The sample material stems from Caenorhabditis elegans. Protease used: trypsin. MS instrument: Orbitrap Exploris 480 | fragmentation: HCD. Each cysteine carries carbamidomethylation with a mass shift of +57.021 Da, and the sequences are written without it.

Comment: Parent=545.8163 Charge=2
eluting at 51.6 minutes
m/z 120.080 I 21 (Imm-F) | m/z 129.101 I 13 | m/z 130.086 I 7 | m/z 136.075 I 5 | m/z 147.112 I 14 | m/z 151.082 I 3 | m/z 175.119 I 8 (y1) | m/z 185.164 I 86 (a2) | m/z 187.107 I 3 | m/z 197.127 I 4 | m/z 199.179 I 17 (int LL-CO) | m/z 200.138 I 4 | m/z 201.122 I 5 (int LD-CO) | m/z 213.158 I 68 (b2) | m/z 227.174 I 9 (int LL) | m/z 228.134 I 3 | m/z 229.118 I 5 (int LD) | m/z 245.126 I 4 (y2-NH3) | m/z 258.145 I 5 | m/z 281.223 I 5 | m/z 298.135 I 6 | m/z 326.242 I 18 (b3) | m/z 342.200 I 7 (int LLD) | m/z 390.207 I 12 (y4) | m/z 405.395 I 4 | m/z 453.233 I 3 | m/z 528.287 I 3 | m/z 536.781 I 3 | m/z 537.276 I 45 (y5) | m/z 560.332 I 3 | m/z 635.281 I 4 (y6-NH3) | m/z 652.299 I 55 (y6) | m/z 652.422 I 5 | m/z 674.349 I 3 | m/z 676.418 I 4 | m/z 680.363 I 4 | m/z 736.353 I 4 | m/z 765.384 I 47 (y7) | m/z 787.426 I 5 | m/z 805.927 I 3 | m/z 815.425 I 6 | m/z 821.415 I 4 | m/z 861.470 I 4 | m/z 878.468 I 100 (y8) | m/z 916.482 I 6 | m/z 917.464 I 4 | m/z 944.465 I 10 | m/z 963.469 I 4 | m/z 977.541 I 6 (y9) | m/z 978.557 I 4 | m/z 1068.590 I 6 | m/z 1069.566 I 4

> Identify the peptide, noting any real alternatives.
  LVLLDFGASR | almost certain, 99%

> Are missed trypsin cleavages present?
No missed sites.

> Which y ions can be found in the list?
y1, y4, y5, y6, y7, y8 and y9.

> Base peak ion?
m/z 878.468 corresponds to y8, i.e. the last 8 residues (LLDFGASR), charge 1+.

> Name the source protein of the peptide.
Atypical kinase coq-8, mitochondrial (coq-8, Q18486), residues 606 to 615.